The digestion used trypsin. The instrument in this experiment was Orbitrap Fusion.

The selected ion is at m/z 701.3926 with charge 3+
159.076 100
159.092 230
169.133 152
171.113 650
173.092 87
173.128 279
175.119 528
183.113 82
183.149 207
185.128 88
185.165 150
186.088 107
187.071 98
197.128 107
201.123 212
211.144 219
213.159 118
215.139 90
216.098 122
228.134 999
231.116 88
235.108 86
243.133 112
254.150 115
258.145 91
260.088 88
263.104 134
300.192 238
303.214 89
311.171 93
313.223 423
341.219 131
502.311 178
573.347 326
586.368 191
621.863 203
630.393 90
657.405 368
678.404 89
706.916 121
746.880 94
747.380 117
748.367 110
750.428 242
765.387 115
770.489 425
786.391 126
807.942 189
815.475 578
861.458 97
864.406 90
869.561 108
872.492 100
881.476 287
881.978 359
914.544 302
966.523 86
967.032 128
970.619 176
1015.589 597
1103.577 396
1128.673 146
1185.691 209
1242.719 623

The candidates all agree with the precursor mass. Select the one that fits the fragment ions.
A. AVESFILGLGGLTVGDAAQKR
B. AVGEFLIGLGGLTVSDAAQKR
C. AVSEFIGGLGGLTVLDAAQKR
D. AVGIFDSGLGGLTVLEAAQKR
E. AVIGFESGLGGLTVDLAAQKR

D, sequence AVGIFDSGLGGLTVLEAAQKR. Matched b and y fragment ions: 6 for A, 7 for B, 7 for C, 20 for D and 9 for E.

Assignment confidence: 0.99
What each peak is: y1 at 175.12; y2 at 303.21; y4 at 502.31; y5 at 573.35; y7 at 815.48; y8 at 914.54; y9 at 1015.59; y10 at 1128.67; y11 at 1185.69; y12 at 1242.72; y12++ at 621.86; y13++ at 678.40; y14++ at 706.92; y15++ at 750.43; y16++ at 807.94; y17++ at 881.48; y19++ at 966.52; b2 at 171.11; b3 at 228.13; b4 at 341.22; a4 at 313.22; int. TV-CO at 173.13; int. TV-H2O at 183.11; int. VL-CO at 185.17; int. LT-H2O at 197.13; int. TV at 201.12; int. VL at 213.16; int. LT at 215.14; int. FD-CO at 235.11; int. LE at 243.13; int. SGL at 258.15; int. DSG at 260.09; int. FD at 263.10; y17++ isotope at 881.98; y19++ isotope at 967.03
Likely co-fragmented peptide: TNDEAGDGTTTATVLAQAIVR, charge 3, m/z 702.02; its peaks: b2 at 216.10; y5 at 586.37; y6 at 657.41; y7 at 770.49; y8 at 869.56